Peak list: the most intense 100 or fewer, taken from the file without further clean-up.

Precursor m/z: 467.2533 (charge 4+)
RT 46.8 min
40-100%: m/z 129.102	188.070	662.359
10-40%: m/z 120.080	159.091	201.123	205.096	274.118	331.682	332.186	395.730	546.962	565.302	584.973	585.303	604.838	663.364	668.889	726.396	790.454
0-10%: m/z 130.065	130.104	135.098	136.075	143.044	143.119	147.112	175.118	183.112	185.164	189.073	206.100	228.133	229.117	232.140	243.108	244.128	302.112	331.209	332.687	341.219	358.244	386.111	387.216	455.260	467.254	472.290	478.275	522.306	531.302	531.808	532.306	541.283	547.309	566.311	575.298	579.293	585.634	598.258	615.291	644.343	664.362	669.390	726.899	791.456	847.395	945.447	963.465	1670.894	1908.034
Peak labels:
y1	175.118
y2	232.140
y3	331.209
y4	478.275
y5	565.302
y6	662.359
y6 2+	331.682
y7	790.454
y7 2+	395.730
y10 2+	531.302
y11 2+	604.838
y12 2+	668.889
y13 2+	726.396
y15 3+	584.973
b2	229.117
y6-H2O	644.343
y7-NH3 2+	387.216
y10-H2O 2+	522.306
a2	201.123
p 4+	467.254
int. DK	244.128
int. DW-CO	274.118
int. DW	302.112
F immonium	120.080
W immonium	159.091
y6 2+ 13C	332.186
y6 2+ 13C2	332.687
y10 2+ 13C	531.808
y10 2+ 13C2	532.306
y15 3+ 13C	585.303
y15 3+ 13C2	585.634
y6 13C	663.364
y6 13C2	664.362
y12 2+ 13C	669.390
y13 2+ 13C	726.899
y7 13C	791.456
Candidate peptides:
#1 IDWDKFTAVKPSFVGR, very strong, 99%
Elemental formula: C88H132N22O23; Calculated mass: 1864.9836 Da; Mass error: +0.3 ppm; Bond coverage: 13 of 15; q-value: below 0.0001; From protein: Probable methionine synthase (metr-1, Q09582); Position in protein: 932-947; Species: Caenorhabditis elegans

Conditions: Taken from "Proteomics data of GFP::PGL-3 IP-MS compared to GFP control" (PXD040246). Organism(s): Caenorhabditis elegans. The proteins underwent trypsin digestion. For these measurements the instrument was Orbitrap Exploris 480 and fragmentation was done by HCD.